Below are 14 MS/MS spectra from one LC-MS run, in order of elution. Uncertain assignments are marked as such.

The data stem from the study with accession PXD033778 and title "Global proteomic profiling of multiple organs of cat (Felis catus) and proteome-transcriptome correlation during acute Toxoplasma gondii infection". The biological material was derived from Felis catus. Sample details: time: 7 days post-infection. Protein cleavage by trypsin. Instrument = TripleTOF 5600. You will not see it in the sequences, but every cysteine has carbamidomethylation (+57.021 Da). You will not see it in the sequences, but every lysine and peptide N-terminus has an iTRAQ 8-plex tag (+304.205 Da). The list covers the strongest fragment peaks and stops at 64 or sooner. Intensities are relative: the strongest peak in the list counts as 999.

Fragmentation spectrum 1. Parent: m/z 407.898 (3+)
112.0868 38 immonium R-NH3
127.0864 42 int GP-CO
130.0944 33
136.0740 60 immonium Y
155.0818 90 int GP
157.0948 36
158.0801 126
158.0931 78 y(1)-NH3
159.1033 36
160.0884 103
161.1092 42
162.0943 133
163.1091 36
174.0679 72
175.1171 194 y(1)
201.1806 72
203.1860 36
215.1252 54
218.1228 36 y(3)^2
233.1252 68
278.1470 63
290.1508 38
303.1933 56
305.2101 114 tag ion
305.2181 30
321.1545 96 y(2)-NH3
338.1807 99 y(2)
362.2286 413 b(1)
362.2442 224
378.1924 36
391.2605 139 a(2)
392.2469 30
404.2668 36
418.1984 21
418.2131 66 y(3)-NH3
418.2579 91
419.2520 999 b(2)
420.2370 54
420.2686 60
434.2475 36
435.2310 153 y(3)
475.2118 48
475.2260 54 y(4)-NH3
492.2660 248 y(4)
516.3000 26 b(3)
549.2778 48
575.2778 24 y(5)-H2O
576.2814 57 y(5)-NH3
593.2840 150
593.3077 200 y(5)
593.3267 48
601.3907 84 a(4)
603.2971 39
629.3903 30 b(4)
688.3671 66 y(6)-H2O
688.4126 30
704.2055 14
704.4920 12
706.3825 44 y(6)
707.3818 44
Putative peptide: GGPLTGPYR [confident, 99%]

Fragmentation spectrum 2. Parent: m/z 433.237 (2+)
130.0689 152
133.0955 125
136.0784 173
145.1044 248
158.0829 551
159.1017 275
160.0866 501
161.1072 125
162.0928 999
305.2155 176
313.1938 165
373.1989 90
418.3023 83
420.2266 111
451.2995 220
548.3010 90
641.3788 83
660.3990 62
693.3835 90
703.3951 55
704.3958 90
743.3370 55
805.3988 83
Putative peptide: none found

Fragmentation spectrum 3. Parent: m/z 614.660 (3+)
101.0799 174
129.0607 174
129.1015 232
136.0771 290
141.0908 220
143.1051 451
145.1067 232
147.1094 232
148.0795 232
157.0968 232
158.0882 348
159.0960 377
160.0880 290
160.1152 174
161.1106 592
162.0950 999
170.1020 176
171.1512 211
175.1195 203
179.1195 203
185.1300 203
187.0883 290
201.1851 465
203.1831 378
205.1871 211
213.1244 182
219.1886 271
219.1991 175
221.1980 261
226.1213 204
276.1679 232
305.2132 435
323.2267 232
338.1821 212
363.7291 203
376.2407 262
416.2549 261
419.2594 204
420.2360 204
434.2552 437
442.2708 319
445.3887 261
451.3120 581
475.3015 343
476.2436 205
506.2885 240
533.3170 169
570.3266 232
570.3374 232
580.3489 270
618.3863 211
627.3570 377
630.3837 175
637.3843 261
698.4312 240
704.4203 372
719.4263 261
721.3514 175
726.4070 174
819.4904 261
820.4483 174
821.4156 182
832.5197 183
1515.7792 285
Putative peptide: none found

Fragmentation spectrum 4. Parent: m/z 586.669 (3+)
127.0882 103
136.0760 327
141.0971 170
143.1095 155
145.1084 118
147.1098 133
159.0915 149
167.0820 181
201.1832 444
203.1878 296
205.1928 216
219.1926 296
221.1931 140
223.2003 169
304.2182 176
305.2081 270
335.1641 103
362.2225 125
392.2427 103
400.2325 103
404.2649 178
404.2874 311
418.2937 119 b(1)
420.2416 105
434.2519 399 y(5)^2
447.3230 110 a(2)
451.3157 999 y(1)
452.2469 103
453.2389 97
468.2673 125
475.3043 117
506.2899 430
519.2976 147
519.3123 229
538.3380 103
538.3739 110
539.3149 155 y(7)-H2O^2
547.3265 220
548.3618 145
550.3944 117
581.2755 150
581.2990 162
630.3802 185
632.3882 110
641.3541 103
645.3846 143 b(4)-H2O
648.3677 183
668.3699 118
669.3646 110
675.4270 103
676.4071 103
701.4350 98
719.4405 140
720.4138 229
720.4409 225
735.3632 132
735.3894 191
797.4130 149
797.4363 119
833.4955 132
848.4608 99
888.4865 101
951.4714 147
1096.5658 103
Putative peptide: IGSTIDDTISK [unlikely, 25%]

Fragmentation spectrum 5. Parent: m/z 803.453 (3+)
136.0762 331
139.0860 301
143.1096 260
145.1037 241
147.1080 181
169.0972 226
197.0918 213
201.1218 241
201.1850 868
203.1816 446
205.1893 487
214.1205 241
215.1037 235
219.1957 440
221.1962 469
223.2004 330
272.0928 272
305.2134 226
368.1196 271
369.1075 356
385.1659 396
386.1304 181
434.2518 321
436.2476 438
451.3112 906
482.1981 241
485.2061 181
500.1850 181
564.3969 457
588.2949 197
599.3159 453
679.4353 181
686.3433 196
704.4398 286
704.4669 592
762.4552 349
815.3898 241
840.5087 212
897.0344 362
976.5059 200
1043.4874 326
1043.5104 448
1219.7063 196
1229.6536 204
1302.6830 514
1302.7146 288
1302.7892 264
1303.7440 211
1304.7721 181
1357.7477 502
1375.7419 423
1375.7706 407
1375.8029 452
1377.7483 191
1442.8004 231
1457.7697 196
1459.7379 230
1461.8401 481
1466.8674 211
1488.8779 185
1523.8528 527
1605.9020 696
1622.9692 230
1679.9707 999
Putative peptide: none found

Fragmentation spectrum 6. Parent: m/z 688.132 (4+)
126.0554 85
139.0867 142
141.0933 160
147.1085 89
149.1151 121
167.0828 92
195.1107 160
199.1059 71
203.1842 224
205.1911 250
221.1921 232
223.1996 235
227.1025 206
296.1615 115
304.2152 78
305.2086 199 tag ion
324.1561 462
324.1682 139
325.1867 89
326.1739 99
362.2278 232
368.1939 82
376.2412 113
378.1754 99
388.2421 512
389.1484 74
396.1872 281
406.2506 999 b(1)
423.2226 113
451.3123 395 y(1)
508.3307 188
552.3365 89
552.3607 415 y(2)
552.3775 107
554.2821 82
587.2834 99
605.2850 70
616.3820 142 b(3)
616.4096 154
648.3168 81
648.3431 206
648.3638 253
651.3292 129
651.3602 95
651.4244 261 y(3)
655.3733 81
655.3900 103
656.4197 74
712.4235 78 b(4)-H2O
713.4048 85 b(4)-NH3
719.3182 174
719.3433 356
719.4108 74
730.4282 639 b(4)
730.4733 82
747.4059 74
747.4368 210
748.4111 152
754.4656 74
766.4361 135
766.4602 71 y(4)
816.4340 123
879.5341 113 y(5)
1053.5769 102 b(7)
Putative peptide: TPLNPPEPPSNPPEVLDVTK [probable, 90%]

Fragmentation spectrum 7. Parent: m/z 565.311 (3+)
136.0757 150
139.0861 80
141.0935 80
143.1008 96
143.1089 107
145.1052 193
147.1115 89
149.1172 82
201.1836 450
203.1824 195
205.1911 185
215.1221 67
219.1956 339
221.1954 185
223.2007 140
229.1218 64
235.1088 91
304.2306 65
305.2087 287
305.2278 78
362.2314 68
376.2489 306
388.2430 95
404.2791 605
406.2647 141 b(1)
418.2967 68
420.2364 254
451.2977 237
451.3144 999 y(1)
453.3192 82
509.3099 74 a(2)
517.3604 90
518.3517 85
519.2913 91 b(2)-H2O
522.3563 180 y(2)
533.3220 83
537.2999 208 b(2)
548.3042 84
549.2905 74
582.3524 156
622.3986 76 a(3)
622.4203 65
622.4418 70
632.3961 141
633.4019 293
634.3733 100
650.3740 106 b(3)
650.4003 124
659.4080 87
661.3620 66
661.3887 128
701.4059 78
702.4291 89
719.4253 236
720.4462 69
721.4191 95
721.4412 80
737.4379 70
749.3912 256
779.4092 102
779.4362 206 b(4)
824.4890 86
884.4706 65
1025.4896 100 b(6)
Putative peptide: TMLEMDFAK [probable, 85%]

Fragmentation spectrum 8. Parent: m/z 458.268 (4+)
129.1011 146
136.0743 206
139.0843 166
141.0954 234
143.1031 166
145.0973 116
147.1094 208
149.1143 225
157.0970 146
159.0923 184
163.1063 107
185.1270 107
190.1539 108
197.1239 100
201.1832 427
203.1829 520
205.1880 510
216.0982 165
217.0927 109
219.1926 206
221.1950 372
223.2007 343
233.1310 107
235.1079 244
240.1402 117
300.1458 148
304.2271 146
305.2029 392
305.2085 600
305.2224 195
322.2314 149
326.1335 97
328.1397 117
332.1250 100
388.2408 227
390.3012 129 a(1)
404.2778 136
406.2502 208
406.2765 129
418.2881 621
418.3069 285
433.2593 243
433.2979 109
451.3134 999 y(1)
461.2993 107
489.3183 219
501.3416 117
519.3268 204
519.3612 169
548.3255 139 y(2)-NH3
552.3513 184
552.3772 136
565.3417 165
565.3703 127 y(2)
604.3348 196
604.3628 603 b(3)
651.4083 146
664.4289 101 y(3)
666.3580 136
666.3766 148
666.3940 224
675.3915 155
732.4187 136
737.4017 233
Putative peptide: IADFSTNLVNK [probable, 90%]

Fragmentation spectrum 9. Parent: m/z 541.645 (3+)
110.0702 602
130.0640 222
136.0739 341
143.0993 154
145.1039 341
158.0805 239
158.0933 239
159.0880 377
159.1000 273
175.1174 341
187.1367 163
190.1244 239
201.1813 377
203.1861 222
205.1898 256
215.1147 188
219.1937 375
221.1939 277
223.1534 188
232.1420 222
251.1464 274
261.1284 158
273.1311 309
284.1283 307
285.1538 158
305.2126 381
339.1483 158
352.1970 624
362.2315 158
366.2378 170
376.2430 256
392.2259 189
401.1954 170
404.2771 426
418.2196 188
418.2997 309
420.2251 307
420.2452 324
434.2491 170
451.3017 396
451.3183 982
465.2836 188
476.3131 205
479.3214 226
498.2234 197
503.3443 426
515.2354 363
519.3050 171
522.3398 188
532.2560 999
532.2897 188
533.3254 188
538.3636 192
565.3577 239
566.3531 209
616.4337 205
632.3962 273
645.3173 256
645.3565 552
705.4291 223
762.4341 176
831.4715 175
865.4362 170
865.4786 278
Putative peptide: not identified

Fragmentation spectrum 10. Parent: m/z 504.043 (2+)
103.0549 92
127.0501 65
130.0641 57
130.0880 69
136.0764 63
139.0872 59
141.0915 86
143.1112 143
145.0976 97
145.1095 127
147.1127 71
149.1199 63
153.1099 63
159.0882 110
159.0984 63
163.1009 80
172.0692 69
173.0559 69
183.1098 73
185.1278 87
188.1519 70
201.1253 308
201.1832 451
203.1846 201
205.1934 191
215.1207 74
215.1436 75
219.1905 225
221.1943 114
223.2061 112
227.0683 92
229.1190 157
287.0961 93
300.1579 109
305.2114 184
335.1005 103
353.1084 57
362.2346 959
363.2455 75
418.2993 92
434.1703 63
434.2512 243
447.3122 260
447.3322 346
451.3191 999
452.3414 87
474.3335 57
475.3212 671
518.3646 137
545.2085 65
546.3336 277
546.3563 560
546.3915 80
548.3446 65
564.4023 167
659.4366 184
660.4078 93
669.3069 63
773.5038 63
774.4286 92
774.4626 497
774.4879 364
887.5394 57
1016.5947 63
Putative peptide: not identified

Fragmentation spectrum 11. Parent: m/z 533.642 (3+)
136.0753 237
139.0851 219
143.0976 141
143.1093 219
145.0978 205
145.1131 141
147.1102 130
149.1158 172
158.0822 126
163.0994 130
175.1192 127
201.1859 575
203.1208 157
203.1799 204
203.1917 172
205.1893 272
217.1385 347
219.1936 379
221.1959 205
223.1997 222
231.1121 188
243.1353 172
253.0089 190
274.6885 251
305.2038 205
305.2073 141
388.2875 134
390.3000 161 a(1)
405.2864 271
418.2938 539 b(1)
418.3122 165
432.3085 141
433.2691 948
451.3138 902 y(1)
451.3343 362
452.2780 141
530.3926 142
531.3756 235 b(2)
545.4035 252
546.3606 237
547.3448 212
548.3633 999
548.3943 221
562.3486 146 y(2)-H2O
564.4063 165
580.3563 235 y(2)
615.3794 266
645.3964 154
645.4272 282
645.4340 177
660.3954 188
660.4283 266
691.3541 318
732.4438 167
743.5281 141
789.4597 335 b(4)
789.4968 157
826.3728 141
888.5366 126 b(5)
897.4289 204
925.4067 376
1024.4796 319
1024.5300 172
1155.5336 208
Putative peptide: ILEEVMEK [probable, 95%]

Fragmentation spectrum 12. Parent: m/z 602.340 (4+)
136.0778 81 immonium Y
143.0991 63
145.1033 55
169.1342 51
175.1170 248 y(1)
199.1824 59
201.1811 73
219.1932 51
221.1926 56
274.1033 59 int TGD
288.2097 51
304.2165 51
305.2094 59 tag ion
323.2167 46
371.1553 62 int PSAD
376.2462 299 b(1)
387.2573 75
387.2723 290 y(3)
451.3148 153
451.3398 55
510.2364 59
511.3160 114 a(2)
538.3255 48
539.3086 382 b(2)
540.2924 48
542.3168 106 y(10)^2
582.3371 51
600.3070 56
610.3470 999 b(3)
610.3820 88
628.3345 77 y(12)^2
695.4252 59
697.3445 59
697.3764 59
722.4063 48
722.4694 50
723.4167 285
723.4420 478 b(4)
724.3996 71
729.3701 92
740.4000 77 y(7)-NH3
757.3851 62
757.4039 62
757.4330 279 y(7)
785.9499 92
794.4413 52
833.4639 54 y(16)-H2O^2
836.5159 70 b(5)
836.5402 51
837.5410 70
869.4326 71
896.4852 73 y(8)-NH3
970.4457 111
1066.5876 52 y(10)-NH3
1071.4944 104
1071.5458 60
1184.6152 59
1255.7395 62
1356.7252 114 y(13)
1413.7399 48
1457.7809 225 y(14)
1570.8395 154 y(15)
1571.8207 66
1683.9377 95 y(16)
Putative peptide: AYALILTTGDAVRPSADVLR [confident, 99%]

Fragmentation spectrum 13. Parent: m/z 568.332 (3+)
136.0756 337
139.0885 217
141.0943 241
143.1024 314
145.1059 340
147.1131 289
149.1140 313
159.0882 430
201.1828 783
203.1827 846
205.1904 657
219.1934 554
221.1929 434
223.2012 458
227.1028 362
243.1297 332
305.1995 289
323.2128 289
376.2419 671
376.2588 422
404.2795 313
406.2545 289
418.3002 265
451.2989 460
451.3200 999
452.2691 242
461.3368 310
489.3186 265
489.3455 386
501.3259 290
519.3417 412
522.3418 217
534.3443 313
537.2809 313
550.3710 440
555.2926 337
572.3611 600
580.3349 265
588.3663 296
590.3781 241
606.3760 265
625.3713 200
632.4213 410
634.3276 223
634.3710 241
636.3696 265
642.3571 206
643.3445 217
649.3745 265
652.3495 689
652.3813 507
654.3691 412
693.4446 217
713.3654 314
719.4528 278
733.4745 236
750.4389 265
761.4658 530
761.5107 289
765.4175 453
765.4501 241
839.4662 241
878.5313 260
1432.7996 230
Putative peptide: none found

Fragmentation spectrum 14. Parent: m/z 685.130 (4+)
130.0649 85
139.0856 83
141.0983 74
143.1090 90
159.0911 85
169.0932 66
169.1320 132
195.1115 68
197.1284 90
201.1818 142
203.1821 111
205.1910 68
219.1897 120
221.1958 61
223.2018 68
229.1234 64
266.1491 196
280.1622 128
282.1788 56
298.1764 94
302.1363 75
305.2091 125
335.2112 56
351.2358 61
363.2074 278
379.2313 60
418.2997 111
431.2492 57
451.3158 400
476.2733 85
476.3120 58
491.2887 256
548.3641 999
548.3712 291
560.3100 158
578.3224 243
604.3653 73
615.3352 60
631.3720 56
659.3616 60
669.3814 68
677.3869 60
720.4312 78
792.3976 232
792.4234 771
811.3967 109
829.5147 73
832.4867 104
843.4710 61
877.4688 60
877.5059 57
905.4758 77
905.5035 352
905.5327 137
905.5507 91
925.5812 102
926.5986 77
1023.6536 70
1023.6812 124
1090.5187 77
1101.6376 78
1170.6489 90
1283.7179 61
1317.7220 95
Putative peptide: none found